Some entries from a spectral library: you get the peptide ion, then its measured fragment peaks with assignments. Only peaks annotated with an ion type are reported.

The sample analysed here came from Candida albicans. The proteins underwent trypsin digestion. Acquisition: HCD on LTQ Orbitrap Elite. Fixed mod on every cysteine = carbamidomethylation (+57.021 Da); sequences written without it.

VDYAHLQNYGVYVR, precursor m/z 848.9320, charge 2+
101.072  15 <Imm-Q>
110.072  100 <Imm-H>
136.077  79 <Imm-Y>
175.120  42 <y(1)>
209.105  13 <int(AH)>
215.104  13 <b(2)>
223.156  13 <int(HL-CO)>
251.152  20 <int(HL)>
378.170  15 <b(3)>
586.263  27 <b(5)>
593.345  13 <y(5)>
624.832  35 <y(10)++>
699.349  15 <b(6)>
756.408  12 <y(6)>
870.453  16 <y(7)>
998.511  61 <y(8)>
1111.598  56 <y(9)>
1248.657  23 <y(10)>
P(correct): 99%

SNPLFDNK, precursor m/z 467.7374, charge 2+
120.082  100 <Imm-F>
129.103  98 <y(1)-H2O>
130.087  33 <y(1)-NH3>
147.113  41 <y(1)>
202.083  20 <b(2)>
261.157  29 <y(2)>
523.254  18 <y(4)>
P(correct): 98%